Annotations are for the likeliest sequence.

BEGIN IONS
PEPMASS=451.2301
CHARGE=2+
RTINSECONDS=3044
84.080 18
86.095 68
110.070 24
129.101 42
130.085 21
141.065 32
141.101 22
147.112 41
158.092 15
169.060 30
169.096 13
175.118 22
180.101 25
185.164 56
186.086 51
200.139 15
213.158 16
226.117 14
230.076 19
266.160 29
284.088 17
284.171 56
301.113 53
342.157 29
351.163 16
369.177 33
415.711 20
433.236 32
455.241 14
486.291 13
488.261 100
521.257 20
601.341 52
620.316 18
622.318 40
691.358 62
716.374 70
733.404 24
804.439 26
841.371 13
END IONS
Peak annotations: {"147.112": "y1", "284.171": "y2", "488.261": "y4", "601.341": "y5", "716.374": "y6", "415.711": "y7++", "186.086": "b2", "301.113": "b3", "129.101": "y1-H2O", "130.085": "y1-NH3", "266.160": "y2-H2O", "169.060": "b2-NH3", "284.088": "b3-NH3", "369.177": "b7-H2O++", "158.092": "a2", "230.076": "int. ND", "342.157": "int. GFH", "455.241": "int. IGFH", "84.080": "immonium K-NH3", "86.095": "immonium L/I", "110.070": "immonium H"}
ID: ANDIGFHK (0.99)
Modifications: none
Mass error: +0.3 ppm
Explained intensity: 63%
Bonds covered: 6 of 7

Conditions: Sample details: organism: Saccharomyces cerevisiae. Protease: trypsin. Acquired with HCD fragmentation.